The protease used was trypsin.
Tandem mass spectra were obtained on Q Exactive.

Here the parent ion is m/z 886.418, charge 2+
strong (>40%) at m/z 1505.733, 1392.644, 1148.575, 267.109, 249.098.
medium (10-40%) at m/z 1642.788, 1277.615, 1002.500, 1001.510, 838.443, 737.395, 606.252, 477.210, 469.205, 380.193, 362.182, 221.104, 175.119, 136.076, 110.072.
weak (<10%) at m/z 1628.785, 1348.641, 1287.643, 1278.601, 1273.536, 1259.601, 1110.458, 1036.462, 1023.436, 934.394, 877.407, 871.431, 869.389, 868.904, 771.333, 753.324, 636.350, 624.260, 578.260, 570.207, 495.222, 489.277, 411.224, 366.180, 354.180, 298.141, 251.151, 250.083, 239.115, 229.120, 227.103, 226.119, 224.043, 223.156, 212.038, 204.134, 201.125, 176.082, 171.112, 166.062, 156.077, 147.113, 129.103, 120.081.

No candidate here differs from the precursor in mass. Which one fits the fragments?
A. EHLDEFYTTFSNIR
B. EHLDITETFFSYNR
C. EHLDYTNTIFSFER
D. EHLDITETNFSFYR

Candidate A, EHLDEFYTTFSNIR.

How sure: 99%
Peak assignments: 110.072 = imm. H; 120.081 = imm. F; 136.076 = imm. Y; 175.119 = y1+; 201.125 = int. LD-CO; 223.156 = int. HL-CO; 229.120 = int. LD; 239.115 = a2+; 249.098 = b2-H2O+; 251.151 = int. HL; 267.109 = b2+; 362.182 = b3-H2O+; 366.180 = int. HLD; 380.193 = b3+; 477.210 = b4-H2O+; 489.277 = y4+; 495.222 = b4+; 606.252 = b5-H2O+; 624.260 = b5+; 636.350 = y5+; 737.395 = y6+; 753.324 = b6-H2O+; 771.333 = b6+; 838.443 = y7+; 877.407 = parent-H2O++; 934.394 = b7+; 1001.510 = y8+; 1148.575 = y9+; 1259.601 = y10-H2O+; 1277.615 = y10+; 1392.644 = y11+; 1505.733 = y12+; 1642.788 = y13+